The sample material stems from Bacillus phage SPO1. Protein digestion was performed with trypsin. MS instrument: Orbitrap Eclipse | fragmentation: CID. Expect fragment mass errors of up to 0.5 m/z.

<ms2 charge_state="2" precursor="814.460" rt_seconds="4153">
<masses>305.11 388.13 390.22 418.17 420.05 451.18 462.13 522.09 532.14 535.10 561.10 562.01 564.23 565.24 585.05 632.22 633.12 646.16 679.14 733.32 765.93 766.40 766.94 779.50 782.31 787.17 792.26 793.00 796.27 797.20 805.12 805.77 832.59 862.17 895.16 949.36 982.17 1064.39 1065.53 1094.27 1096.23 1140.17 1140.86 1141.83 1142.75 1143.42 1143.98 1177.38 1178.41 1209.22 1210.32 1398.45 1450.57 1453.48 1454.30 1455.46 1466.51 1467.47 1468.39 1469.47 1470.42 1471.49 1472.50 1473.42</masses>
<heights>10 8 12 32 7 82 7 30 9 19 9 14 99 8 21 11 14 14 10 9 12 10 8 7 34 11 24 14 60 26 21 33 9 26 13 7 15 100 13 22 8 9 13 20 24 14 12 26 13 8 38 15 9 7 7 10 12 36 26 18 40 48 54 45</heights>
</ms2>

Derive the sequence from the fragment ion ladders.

The precursor, m/z 814.460 with charge state 2+, has neutral mass 1626.905 Da.

y series (read from the C-terminus; start 19.018, water plus a proton):
y1 451.18: +432.16 = K(+304.21)
y2 564.23: +113.05 = L/I
y3 679.14: +114.91 = D
y4 766.40: +87.26 = S
y ion 1096.23: +329.83 = a gap that this step does not resolve
y ion 1210.32: +114.09 = N
Going from the last y ion to the whole peptide (MH+): 417.59 = L/I with the terminal +304.21

b-ion ladder, read starting at the N-terminus, from a single proton (1.007):
b1 418.17: +417.16 = L/I with the terminal +304.21
b2 532.14: +113.97 = N
b3 646.16: +114.02 = N
b4 733.32: +87.16 = S
b5 862.17: +128.85 = E
b6 949.36: +87.19 = S
b7 1064.39: +115.03 = D
b8 1177.38: +112.99 = L/I
The whole peptide (MH+ - H2O) lies 432.52 above the last b ion, matching K(+304.21)

With a calculated mass of 1626.907 Da, (tmtpro)-INNSESDLK(tmtpro) is the matched peptide. The masses do not tell L from I, so that choice is not read from the ladders.

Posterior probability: 0.99
Peak annotations: 451.18 y1 | 564.23 y2 | 679.14 y3 | 766.40 y4 | 1096.23 y7 | 1210.32 y8 | 418.17 b1 | 532.14 b2 | 646.16 b3 | 733.32 b4 | 862.17 b5 | 949.36 b6 | 1064.39 b7 | 1177.38 b8 | 390.22 a1 | 805.77 parent-H2O^2+ | 565.24 y2 13C | 1065.53 b7 13C | 1178.41 b8 13C